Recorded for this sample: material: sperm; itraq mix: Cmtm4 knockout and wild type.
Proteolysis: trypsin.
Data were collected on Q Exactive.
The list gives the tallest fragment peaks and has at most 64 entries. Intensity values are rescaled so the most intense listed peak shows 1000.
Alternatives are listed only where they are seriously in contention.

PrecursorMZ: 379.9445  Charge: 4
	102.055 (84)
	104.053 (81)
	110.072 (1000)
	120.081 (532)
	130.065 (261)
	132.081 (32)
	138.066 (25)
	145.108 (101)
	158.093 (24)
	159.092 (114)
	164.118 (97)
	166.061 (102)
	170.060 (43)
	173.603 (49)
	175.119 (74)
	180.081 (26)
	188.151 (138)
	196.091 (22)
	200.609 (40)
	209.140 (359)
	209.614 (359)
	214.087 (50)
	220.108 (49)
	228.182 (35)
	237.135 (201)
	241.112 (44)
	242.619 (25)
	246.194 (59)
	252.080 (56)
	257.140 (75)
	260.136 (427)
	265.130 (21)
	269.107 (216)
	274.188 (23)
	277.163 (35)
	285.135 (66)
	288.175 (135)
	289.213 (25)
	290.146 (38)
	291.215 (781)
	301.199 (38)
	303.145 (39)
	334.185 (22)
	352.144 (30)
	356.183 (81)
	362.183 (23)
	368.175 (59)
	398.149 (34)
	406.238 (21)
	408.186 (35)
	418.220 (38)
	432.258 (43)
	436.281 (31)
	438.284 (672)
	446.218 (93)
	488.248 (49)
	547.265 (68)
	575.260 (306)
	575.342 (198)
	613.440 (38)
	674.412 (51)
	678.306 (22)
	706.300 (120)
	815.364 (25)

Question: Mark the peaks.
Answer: y1 (291.22), y2 (438.28), y3 (575.34), y3++ (288.18), y4 (674.41), y5++ (406.24), b1 (260.14), b2 (446.22), b3 (575.26), b4 (706.30), y1-NH3 (274.19), a2 (418.22), a3 (547.27), a4 (678.31), internal-HV-CO (209.14), internal-HV (237.14), internal-MH-CO (241.11), internal-HF-CO (257.14), internal-MH (269.11), internal-HF (285.14), internal-MHV (368.18), internal-EMH (398.15), imm E (102.06), imm M (104.05), imm H (110.07), imm F (120.08), imm W (159.09), intact tag (145.11)

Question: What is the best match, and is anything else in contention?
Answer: [+144.1021]-DWEMHVHFK[+144.1021] (0.99)

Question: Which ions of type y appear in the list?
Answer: y1, y2, y3, y4 and y5.

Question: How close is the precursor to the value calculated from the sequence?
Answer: The m/z calculates to 379.9457, so the error is -3.1 ppm.

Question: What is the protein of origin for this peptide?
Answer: Vesicular integral-membrane protein VIP36 (Lman2, Q9DBH5), residues 113 to 121.

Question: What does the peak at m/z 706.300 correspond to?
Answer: m/z 706.300 is identified as b4, representing the first 4 residues (DWEM), charge 1+.